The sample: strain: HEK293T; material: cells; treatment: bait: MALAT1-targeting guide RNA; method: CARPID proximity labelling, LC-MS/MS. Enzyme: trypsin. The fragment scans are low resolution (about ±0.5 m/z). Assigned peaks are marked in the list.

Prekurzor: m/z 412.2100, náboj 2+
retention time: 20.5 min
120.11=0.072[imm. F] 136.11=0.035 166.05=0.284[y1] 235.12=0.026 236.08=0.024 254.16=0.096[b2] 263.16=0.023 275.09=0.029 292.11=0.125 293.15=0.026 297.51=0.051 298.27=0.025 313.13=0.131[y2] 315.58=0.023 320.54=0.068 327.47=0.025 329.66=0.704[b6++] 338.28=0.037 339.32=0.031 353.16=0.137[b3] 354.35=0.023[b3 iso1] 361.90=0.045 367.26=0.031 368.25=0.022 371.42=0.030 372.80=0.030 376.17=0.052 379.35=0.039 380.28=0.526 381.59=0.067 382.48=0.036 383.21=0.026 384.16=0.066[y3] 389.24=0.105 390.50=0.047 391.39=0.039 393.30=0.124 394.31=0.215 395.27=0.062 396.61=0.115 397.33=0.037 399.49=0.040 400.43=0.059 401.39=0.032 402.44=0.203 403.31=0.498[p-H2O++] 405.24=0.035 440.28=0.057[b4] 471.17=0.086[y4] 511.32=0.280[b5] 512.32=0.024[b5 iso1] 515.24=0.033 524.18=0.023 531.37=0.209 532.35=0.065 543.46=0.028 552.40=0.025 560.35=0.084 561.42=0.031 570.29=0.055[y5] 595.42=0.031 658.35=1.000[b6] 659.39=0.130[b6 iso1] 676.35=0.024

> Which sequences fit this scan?
RPVSAM(ox)F
Estimated confidence: 99%

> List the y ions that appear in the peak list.
y1, y2, y3, y4 and y5.

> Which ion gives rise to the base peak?
m/z: 658.35 | Ion: b6 | Description: the first 6 residues (RPVSAM), charge 1+

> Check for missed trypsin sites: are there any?
Missed sites: 0.

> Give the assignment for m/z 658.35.
m/z 658.35 is b6: the first 6 residues (RPVSAM), charge 1+.